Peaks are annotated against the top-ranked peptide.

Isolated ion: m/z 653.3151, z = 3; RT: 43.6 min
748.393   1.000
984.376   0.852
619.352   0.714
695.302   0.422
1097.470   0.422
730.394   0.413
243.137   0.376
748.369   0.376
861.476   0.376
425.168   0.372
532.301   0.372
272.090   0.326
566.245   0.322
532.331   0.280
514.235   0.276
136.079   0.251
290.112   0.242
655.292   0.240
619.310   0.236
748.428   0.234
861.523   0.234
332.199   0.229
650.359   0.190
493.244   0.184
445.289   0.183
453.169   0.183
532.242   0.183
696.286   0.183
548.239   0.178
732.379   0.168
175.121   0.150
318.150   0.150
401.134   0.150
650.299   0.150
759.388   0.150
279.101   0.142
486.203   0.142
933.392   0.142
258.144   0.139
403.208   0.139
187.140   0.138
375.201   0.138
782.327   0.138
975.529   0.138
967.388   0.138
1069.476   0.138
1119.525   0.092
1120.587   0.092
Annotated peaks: 332.199: y3 +NAK | 445.289: y4 +L | 532.301: y5 +S | 619.352: y6 +S | 748.393: y7 +E | 861.476: y8 +L | 290.112: b3 +SSD | 453.169: b4 +Y | 566.245: b5 +L | 695.302: b6 +E | 782.327: b7 +S | 984.376: b9 +SD | 1097.470: b10 +I | 258.144: y5-NH3++ | 730.394: y7-H2O | 272.090: b3-H2O | 548.239: b5-H2O | 425.168: a4 | 1069.476: a10 | 243.137: int LE | 279.101: int DY | 136.079: imm(Y)
Proposed peptide: SSDYLESSDILESSLNAK
Reliability: secure
Elemental formula: C82H132N20O35 | Precursor error: +3.6 ppm | Intensity explained: 62% | Bonds covered: 12 of 17

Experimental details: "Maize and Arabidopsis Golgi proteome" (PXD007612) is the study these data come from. Species in the dataset: Arabidopsis thaliana and Zea mays. The study compares the proteomes of ER and Golgi membranes isolated by flotation centrifugation from etiolated maize coleoptiles and young Arabidopsis leaves, focusing on cell wall synthesis enzymes. Maize Golgi membranes were further separated by free-flow electrophoresis into fractions to examine how the proteins are distributed across them. Digested with trypsin. MS instrument: TripleTOF 5600.